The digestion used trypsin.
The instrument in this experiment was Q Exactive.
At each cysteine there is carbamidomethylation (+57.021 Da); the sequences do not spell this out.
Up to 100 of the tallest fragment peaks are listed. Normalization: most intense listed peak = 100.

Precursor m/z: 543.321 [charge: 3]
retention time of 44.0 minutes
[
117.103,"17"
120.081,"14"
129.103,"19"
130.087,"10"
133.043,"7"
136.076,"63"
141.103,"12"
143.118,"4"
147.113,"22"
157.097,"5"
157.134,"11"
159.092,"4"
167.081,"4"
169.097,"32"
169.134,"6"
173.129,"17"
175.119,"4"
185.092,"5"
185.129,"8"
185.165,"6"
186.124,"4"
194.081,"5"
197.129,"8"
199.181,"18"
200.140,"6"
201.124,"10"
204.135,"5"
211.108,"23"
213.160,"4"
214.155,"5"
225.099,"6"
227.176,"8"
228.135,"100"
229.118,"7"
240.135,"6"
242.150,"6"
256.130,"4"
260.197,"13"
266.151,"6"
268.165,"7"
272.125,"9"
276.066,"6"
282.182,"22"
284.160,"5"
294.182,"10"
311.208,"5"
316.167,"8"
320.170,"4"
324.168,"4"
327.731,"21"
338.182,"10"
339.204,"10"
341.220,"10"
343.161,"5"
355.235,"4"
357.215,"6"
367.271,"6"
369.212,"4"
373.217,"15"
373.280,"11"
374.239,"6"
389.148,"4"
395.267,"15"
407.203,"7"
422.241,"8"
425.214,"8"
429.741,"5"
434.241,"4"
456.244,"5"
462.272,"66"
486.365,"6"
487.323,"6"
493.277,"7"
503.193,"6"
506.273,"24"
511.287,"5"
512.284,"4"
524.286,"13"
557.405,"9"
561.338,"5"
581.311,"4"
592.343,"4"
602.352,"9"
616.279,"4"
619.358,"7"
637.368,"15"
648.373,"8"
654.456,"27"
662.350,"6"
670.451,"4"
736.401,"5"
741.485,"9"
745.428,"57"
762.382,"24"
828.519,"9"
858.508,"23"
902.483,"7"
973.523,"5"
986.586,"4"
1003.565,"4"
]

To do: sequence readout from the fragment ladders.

Neutral precursor mass: 1626.941 Da, from m/z 543.321 at charge 3+.

The y ladder begins at 19.018 (water plus a proton) and is read from the C-terminus:
y1 147.113: +128.095 = K
y2 260.197: +113.084 = L/I
y3 373.280: +113.083 = L/I
y4 486.365: +113.085 = L/I
y5 557.405: +71.040 = A
y6 654.456: +97.051 = P
y7 741.485: +87.029 = S
y8 828.519: +87.034 = S
Intact peptide (MH+) less the final y ion: 799.43 = an unresolved gap

Reading the b ions from the N-terminus, with a proton (1.007) as the start:
b2 201.124: +200.117 = a gap that could be L/I + S, or T + V
b3 338.182: +137.058 = H
b4 425.214: +87.032 = S
b5 524.286: +99.072 = V
b6 637.368: +113.082 = L/I

Joining the ladders at b 637.368 and y 828.519: 163.07 = Y

Putting the steps together: {200.117}HSVLYSSPALLLK. This is not a full sequence. I and L are not distinguished.

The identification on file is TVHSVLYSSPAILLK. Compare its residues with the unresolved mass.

- TV: calculated 200.116, observed 200.117
The whole peptide comes to 1626.934 Da, against 1626.941 measured.

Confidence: secure
Matched peaks: 136.076 immonium Y; 654.456 y_6; 506.273 b_5-H2O; 147.113 y_1; 282.182 internal-PAI; 327.731 y_6 2+; 129.103 y_1-H2O; 173.129 a_2; 395.267 internal-PAIL; 637.368 b_6; 524.286 b_5; 260.197 y_2; 373.280 y_3; 338.182 b_3; 201.124 b_2; 130.087 y_1-NH3; 828.519 y_8; 272.125 internal-SSP; 741.485 y_7; 557.405 y_5; 425.214 b_4; 407.203 b_4-H2O; 619.358 b_6-H2O; 486.365 y_4; 343.161 internal-SSPA; 320.170 b_3-H2O; 369.212 internal-SPAI; 324.168 internal-VHS; 256.130 internal-SPA